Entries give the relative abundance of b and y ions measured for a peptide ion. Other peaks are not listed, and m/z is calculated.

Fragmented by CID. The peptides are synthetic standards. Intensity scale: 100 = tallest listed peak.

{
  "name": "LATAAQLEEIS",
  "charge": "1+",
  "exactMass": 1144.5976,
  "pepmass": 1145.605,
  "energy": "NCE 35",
  "Mz": [556.309,669.393,798.436,927.478,961.484,1040.562],
  "abundance": [3,7,6,32,1,100],
  "ion": ["b6","b7","b8","b9","y9","b10"]
}

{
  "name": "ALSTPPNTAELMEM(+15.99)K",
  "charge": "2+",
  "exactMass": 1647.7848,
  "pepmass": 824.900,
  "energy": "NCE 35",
  "Mz": [294.148,373.208,423.191,434.201,541.746,554.231,638.799,667.315,681.357,689.323,732.839,782.404,789.381,796.358,853.441,867.395,968.443,982.484,1082.486,1095.568,1179.538,1226.609,1276.591,1464.671,1502.687],
  "abundance": [2,2,4,2,1,5,100,5,2,15,10,3,4,9,2,4,2,1,3,2,5,2,51,1,2],
  "ion": ["y2","b4","y3","y7^2+","y9^2+","y4","y11^2+","y5","b7","y12^2+","y13^2+","b8","y14^2+","y6","b9","y7","y8","b10","y9","b11","y10","b12","y11","y13","b14"]
}

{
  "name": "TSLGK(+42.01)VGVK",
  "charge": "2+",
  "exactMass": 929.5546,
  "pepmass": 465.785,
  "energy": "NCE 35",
  "Mz": [147.113,189.087,246.181,302.171,303.203,359.193,371.745,402.271,415.261,529.298,572.377,628.366,629.398,685.388,742.482,784.456,829.514],
  "abundance": [5,25,5,4,19,3,79,18,9,6,10,8,100,3,88,12,5],
  "ion": ["y1","b2","y2","b3","y3","b4","y7^2+","y4","y8^2+","b5","y5","b6","y6","b7","y7","b8","y8"]
}

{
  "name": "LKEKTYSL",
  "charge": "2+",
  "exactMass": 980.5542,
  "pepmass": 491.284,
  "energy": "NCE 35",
  "Mz": [219.134,242.186,371.229,382.197,425.737,434.742,483.245,499.324,600.372,611.340,740.383,763.435,850.467,868.477],
  "abundance": [11,22,11,5,36,35,31,4,3,14,100,13,8,6],
  "ion": ["y2","b2","b3","y3","b7^2+","y7^2+","y4","b4","b5","y5","y6","b6","b7","y7"]
}

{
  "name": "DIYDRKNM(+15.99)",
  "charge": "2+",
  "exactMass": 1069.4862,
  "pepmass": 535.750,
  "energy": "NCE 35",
  "Mz": [166.053,229.118,280.096,282.650,340.163,392.182,396.206,408.191,421.695,453.227,478.237,507.209,564.292,663.310,679.319,791.405,842.383,905.448],
  "abundance": [3,19,11,8,2,5,6,3,97,23,100,14,42,6,22,30,42,9],
  "ion": ["y1","b2","y2","y4^2+","y5^2+","b3","b6^2+","y3","y6^2+","b7^2+","y7^2+","b4","y4","b5","y5","b6","y6","b7"]
}

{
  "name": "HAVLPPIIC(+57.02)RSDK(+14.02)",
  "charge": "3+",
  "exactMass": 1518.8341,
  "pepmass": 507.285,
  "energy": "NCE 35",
  "Mz": [161.128,182.097,209.103,211.132,259.658,260.148,308.172,340.163,363.187,396.705,421.256,501.284,518.309,519.289,550.300,579.334,606.842,615.361,656.376,679.319,680.364,691.895,728.445,792.403,905.487,1002.540,1099.593],
  "abundance": [7,1,36,1,5,2,15,1,3,3,21,49,3,1,100,2,40,6,89,5,33,93,5,4,1,3,4],
  "ion": ["y1","y3^2+","b2","b4^2+","b5^2+","y4^2+","b3","y5^2+","y3","y6^2+","b4","b9^2+","b5","y4","y9^2+","b10^2+","y10^2+","b6","y11^2+","y5","b12^2+","y12^2+","b7","y6","y7","y8","y9"]
}

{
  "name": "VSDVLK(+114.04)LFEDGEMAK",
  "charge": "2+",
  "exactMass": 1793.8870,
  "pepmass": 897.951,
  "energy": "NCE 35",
  "Mz": [302.135,349.190,390.166,401.203,435.258,478.233,514.287,520.242,535.254,573.314,630.827,641.311,650.281,659.338,697.853,723.859,747.387,756.425,779.324,789.379,804.901,824.898,848.417,869.509,926.392,1016.578,1039.476,1145.620,1260.647,1281.614,1317.668,1394.698,1446.711,1493.767,1577.752,1648.789],
  "abundance": [9,9,1,5,2,4,17,1,29,2,1,10,30,2,16,4,13,48,46,2,18,9,15,71,100,25,95,20,17,53,2,21,11,1,8,11],
  "ion": ["b3","y3","y7^2+","b4","b7^2+","y4","b5","y9^2+","y5","b9^2+","b10^2+","y10^2+","y6","b11^2+","y11^2+","b12^2+","y12^2+","b6","y7","b13^2+","y13^2+","b14^2+","y14^2+","b7","y8","b8","y9","b9","b10","y10","b11","y11","b12","y12","b13","b14"]
}

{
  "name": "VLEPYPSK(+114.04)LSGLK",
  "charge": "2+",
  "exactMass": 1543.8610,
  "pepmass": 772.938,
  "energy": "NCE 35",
  "Mz": [342.202,404.250,472.282,517.334,553.814,602.318,614.832,666.862,723.404,846.504,943.557,1028.541,1106.620,1203.673,1332.716],
  "abundance": [2,2,13,8,4,100,1,12,2,2,26,2,2,21,3],
  "ion": ["b3","y4","y8^2+","y5","y9^2+","b5","b10^2+","y11^2+","y12^2+","y7","y8","b8","y9","y10","y11"]
}

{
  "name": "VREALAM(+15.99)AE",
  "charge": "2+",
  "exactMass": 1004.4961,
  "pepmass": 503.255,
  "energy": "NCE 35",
  "Mz": [148.060,219.098,228.632,256.177,366.133,385.219,394.210,429.729,437.170,453.721,456.257,550.254,569.341,621.291,640.378,750.334,787.413,858.450,906.435],
  "abundance": [9,43,11,8,35,7,38,75,60,3,14,11,59,3,59,10,100,52,2],
  "ion": ["y1","y2","b4^2+","b2","y3","b3","b7^2+","b8^2+","y4","y8^2+","b4","y5","b5","y6","b6","y7","b7","b8","y8"]
}

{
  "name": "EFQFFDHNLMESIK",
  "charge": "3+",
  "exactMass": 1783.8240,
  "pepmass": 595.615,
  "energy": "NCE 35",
  "Mz": [277.118,304.160,347.229,476.271,486.253,543.766,607.312,617.300,690.834,720.396,754.864,834.439],
  "abundance": [1,2,1,8,6,48,20,100,95,2,16,1],
  "ion": ["b2","y5^2+","y3","y4","y8^2+","y9^2+","y5","y10^2+","y11^2+","y6","y12^2+","y7"]
}

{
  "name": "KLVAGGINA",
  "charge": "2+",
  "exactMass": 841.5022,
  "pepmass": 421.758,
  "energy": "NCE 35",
  "Mz": [204.098,242.186,317.182,320.213,341.255,374.203,377.235,412.292,431.225,469.313,502.262,526.335,601.330,639.419,714.414,753.462],
  "abundance": [54,11,6,14,94,11,69,83,20,14,80,17,11,100,3,40],
  "ion": ["y2","b2","y3","b7^2+","b3","y4","b8^2+","b4","y5","b5","y6","b6","y7","b7","y8","b8"]
}

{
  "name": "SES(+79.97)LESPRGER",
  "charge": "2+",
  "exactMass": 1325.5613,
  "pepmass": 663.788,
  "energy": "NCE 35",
  "Mz": [217.082,304.162,307.672,351.188,361.183,384.080,415.709,472.251,497.164,512.211,517.284,555.751,576.732,614.337,620.272,626.207,701.369,713.239,810.292,830.411,943.496,966.393,1023.414,1110.494,1152.457],
  "abundance": [1,2,3,39,22,3,26,100,2,1,8,94,11,69,9,29,79,6,1,10,2,12,2,3,22],
  "ion": ["b2","y2","y5^2+","y6^2+","y3","b3","y7^2+","y8^2+","b4","b9^2+","y4","y9^2+","b10^2+","y5","y10^2+","b5","y6","b6","b7","y7","y8","b8","b9","y9","b10"]
}